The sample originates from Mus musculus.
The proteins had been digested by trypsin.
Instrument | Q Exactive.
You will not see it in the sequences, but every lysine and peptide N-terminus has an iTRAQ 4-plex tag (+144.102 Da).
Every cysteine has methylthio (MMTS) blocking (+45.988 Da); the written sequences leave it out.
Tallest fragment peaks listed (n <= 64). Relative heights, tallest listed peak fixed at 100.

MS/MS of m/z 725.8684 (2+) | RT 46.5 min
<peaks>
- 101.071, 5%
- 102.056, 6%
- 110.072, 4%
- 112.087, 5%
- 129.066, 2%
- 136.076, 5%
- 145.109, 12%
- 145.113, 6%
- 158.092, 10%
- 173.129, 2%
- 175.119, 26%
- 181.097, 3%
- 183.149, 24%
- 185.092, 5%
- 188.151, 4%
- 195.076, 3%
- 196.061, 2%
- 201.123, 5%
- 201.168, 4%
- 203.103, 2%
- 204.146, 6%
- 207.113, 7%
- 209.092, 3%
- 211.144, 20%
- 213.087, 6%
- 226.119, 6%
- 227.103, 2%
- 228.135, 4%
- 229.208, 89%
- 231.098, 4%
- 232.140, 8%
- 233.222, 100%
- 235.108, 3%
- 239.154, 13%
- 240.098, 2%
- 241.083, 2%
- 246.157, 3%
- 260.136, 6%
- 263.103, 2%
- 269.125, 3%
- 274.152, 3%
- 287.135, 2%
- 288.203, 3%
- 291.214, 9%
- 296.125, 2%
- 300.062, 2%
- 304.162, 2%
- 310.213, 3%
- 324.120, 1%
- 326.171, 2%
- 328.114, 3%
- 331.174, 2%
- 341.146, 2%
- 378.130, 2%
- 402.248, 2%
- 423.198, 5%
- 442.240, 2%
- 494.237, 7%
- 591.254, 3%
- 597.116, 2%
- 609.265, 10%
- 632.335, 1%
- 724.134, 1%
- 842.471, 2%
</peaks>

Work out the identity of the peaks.
- Q immonium, 101.071
- E immonium, 102.056
- R-NH3 immonium, 112.087
- intact tag, 145.109
- y1-NH3+, 158.092
- y1+, 175.119
- a1+, 204.146
- b1+, 232.140
- y2-NH3+, 287.135
- y2+, 304.162
- b3+, 494.237
- b4-H2O+, 591.254
- b4+, 609.265
- y5+, 632.335
- y7+, 842.471

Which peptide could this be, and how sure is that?
SFDDPIVQTER
Conf.: 0.99

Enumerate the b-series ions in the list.
b1, b3 and b4.

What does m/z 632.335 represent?
The identity of the m/z 632.335 peak is y5+: the last 5 residues (VQTER), charge 1+.

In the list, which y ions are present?
y1, y2, y5 and y7.

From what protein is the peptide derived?
Heat shock 70 kDa protein 4L (Hspa4l, P48722), residues 74 to 84.